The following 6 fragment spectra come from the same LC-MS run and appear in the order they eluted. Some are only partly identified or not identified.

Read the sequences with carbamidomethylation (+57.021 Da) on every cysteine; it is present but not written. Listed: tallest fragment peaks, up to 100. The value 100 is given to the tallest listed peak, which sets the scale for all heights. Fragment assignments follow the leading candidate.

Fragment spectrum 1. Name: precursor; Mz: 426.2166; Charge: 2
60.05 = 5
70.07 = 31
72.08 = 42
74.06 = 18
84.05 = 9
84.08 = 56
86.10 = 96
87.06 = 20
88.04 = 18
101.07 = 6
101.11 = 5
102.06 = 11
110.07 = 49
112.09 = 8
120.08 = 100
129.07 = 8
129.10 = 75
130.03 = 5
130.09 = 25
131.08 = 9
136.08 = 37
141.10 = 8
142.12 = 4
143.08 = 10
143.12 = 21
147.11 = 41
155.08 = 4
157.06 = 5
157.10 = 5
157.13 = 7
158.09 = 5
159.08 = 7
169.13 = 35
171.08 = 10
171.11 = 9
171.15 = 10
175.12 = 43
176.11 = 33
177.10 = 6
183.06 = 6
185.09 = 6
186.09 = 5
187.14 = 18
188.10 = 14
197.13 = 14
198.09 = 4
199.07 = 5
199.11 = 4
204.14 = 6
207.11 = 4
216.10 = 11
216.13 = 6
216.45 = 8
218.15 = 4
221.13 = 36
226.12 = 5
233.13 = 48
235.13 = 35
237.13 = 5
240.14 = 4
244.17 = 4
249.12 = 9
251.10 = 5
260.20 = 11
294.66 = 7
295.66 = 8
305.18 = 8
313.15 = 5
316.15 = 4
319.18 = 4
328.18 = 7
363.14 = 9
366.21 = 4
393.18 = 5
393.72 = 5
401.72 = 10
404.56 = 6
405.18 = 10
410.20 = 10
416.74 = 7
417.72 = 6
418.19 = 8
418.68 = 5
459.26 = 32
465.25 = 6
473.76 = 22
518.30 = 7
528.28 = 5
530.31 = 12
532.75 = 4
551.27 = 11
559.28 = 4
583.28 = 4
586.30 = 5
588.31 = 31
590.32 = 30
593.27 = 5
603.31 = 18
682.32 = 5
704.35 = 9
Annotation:
  147.11 y1 +K
  204.14 y2 +G
  305.18 y3 +T
  459.26 y5 +PG
  603.31 y7 +GS
  704.35 y8 +T
  249.12 b2 +FT
  393.18 b4 +GS
  129.10 y1-H2O
  130.09 y1-NH3
  528.28 y6-H2O
  221.13 a2
  198.09 int. GTG-H2O
  216.10 int. GTG
  313.15 int. PGTG
  60.05 Imm-S
  70.07 Imm-P
  74.06 Imm-T
  84.08 Imm-K-NH3
  101.11 Imm-K
  120.08 Imm-F
Putative peptide: FTGSPGTGK
Chance of being right: 75%
Observed mass: 850.419 Da

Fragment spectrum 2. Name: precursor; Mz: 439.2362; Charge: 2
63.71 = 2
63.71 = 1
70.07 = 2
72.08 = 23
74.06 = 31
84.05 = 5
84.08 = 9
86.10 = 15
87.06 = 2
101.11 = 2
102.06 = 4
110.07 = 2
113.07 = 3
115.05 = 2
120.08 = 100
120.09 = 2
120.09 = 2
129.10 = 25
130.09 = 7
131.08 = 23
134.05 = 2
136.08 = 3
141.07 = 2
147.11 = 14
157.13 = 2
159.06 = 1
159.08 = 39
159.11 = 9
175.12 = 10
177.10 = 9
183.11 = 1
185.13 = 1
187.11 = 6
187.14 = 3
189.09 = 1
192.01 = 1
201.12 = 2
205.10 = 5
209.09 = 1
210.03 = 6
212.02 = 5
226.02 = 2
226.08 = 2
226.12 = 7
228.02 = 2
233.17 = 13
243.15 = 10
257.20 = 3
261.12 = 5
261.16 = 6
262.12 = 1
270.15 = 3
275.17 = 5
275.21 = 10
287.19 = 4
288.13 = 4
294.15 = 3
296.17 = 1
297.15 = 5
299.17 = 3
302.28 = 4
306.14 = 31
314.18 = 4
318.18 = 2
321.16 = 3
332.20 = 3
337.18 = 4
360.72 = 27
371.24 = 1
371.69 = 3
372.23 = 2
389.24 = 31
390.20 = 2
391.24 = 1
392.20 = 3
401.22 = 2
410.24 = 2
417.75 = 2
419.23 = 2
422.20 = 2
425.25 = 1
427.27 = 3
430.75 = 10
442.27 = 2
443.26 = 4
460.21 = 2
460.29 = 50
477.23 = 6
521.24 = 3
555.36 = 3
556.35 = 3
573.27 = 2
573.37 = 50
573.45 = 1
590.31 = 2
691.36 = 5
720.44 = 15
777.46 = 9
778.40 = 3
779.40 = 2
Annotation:
  147.11 y1 +K
  275.17 y3 +GA
  390.20 y4 +N(+0.98)
  477.23 y5 +S
  590.31 y6 +L
  691.36 y7 +T
  778.40 y8 +S
  187.11 b2 +VS
  129.10 y1-H2O
  130.09 y1-NH3
  201.12 y2-NH3
  337.18 y7-H2O++
  270.15 b3-H2O
  159.11 a2
  72.08 Imm-V
  74.06 Imm-T
  84.08 Imm-K-NH3
  86.10 Imm-L/I
  101.11 Imm-K
Putative peptide: VSTLSN(+0.98)GAK
Chance of being right: 90%
Precursor mass error: +2.9 ppm
Intensity explained: 22%
Source protein: Mitochondrial Processing Peptidase alpha subunit (MPP, D8LCU2)
Observed mass: 876.458 Da

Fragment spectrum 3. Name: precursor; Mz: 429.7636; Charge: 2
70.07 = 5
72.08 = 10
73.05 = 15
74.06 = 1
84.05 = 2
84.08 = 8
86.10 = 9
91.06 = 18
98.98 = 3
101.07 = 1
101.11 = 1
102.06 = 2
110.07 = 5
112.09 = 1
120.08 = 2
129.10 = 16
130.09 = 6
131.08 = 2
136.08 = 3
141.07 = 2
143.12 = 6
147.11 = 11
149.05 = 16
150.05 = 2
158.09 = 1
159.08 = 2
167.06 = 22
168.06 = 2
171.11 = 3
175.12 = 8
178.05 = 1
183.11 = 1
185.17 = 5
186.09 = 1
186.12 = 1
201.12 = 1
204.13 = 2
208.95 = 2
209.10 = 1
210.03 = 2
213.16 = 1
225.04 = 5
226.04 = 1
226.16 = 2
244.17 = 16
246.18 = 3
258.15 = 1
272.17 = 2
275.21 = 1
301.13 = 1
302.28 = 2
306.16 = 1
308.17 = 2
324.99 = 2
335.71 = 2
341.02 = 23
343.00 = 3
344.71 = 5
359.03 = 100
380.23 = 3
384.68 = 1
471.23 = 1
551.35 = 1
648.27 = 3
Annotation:
  147.11 y1 +K
  275.21 y2 +K
  551.35 y4 +YL
  344.71 y5++ +H
  380.23 y6++ +A
  171.11 b2 +VA
  308.17 b3 +H
  471.23 b4 +Y
  129.10 y1-H2O
  130.09 y1-NH3
  143.12 a2
  72.08 Imm-V
  84.08 Imm-K-NH3
  86.10 Imm-L/I
  101.11 Imm-K
  110.07 Imm-H
  136.08 Imm-Y
Putative peptide: VAHYLKK
Chance of being right: 85%
Precursor mass error: +0.4 ppm
Intensity explained: 24%
Source protein: Ribosomal protein L34 (Esi_0100_0097, D8LCD1)
Observed mass: 857.513 Da

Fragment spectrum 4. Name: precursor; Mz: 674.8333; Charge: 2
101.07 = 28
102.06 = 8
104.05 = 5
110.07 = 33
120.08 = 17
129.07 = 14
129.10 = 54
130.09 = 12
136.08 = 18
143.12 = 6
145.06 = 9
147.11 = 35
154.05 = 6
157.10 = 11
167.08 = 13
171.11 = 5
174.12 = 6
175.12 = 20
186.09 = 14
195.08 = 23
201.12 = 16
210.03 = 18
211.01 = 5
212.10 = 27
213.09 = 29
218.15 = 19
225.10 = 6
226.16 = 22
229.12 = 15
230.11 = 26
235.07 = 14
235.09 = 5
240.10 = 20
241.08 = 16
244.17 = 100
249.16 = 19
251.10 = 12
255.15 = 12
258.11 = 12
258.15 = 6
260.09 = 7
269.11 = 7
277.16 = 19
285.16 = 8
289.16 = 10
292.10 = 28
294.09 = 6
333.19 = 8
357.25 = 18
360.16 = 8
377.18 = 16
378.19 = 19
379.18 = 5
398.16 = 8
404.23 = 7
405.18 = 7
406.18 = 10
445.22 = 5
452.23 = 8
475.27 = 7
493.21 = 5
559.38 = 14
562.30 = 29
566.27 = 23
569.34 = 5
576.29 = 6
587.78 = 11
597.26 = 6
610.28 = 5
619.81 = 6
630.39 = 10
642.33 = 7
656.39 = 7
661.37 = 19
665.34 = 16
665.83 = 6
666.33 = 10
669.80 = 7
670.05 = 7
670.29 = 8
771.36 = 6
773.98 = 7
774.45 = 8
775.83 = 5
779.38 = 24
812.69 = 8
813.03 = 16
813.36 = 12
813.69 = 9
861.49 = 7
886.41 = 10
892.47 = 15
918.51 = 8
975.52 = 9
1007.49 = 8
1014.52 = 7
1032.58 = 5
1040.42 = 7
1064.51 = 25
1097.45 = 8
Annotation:
  175.12 y1 +R
  333.19 y3 +TG
  404.23 y4 +A
  475.27 y5 +A
  562.30 y6 +S
  661.37 y7 +V
  774.45 y8 +L
  861.49 y9 +S
  918.51 y10 +G
  975.52 y11 +G
  145.06 b2 +SG
  260.09 b3 +D
  670.29 b9-H2O
  665.83 parent-H2O++
  666.33 parent-H2O++ 13C
Putative peptide: SGDGGGGSLVSAATGR
Chance of being right: 90%
Precursor mass error: +10.5 ppm
Intensity explained: 12%
Source protein: Glucosylceramidase, family GH30 (Esi_0015_0036, D8LFH3)
Observed mass: 1347.652 Da

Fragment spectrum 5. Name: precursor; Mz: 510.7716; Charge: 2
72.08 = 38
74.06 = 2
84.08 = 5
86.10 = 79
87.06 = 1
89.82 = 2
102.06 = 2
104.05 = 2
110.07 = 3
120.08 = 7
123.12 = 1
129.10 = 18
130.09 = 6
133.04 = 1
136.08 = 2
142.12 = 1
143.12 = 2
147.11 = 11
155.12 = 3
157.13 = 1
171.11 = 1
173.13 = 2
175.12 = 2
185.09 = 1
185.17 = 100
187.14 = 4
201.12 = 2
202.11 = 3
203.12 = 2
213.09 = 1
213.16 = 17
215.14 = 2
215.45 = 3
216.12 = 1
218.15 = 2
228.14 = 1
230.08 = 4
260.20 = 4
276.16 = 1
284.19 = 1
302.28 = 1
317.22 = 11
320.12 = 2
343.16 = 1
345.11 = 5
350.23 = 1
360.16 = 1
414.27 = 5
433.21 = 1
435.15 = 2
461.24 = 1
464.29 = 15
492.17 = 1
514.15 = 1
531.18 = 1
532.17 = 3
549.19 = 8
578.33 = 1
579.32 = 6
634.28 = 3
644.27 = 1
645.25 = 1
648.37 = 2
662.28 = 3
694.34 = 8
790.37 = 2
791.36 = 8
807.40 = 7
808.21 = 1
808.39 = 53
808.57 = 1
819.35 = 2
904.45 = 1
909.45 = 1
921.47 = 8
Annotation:
  147.11 y1 +K
  260.20 y2 +I
  317.22 y3 +G
  464.29 y4 +F
  579.32 y5 +N(+0.98)
  694.34 y6 +D
  808.39 y7 +N
  921.47 y8 +I
  461.24 y8++
  213.16 b2 +VI
  129.10 y1-H2O
  130.09 y1-NH3
  790.37 y7-H2O
  791.36 y7-NH3
  904.45 y8-NH3
  185.17 a2
  143.12 int. GI-CO
  171.11 int. GI
  228.14 int. IN
  230.08 int. ND
  320.12 int. N(+0.98)FG
  343.16 int. IND
  345.11 int. NDN(+0.98)
  433.21 int. N(+0.98)FGI
  435.15 int. DN(+0.98)FG
  492.17 int. NDN(+0.98)F
  72.08 Imm-V
  84.08 Imm-K-NH3
  86.10 Imm-L/I
  87.06 Imm-N
  120.08 Imm-F
Putative peptide: VINDN(+0.98)FGIK
Chance of being right: 99%
Precursor mass error: -0.1 ppm
Intensity explained: 82%
Source protein: Glyceraldehyde-3-phosphate dehydrogenase (GAP, D7FSU9)
Observed mass: 1019.529 Da

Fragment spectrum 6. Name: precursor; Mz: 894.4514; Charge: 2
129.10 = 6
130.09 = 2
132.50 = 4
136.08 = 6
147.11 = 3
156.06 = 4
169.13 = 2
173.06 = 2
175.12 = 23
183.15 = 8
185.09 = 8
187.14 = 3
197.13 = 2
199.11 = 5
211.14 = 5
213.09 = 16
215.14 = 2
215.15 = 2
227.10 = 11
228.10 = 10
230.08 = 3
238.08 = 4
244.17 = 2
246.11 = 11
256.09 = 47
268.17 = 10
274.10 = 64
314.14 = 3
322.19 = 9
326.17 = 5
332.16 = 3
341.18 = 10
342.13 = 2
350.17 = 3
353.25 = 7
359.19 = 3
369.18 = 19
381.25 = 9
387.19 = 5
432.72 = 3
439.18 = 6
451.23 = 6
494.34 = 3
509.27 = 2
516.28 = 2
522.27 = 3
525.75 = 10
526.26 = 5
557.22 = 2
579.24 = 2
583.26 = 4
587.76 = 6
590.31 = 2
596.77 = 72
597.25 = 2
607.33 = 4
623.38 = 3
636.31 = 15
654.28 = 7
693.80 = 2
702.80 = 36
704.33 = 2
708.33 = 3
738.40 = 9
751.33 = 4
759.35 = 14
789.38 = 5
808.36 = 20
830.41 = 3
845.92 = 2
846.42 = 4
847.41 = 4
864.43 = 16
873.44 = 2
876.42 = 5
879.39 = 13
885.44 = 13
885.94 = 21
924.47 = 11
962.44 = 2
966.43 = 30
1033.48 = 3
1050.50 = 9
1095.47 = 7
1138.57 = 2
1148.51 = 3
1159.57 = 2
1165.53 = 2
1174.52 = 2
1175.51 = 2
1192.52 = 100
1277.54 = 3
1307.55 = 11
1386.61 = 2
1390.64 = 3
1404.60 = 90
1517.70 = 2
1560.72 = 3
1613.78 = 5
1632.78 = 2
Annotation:
  175.12 y1 +R
  451.23 y3 +FE
  607.33 y4 +R
  864.43 y6 +QE
  1050.50 y8 +AD
  525.75 y8++
  1165.53 y9 +D
  583.26 y9++
  704.33 y11++ +LE
  789.38 y13++ +GL
  845.92 y14++ +L
  211.14 b2 +PL
  268.17 b3 +G
  381.25 b4 +L
  494.34 b5 +L
  623.38 b6 +E
  738.40 b7 +D
  924.47 b9 +AD
  1613.78 b14
  590.31 y4-NH3
  846.42 y6-H2O
  847.41 y6-NH3
  1033.48 y8-NH3
  1148.51 y9-NH3
  1277.54 y10-NH3
  1560.72 y13-NH3
  183.15 a2
  353.25 a4
  885.44 parent-H2O++
  885.94 parent-NH3++
Putative peptide: PLGLLEDADQERFER
Chance of being right: 99%
Precursor mass error: +1.8 ppm
Intensity explained: 21%
Observed mass: 1786.888 Da

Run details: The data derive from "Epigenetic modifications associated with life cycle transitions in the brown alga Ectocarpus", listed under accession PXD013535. The analysed material came from Ectocarpus siliculosus. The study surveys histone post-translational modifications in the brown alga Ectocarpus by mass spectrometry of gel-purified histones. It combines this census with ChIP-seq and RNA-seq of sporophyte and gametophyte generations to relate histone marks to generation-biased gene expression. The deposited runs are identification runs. Recorded for this sample: strain: Ec32; material: histones from isolated nuclei; extract: acid-extracted histones, SDS-PAGE gel band, protease digest. enzyme=trypsin. Spectra from Q Exactive HF-X, fragmentation method HCD.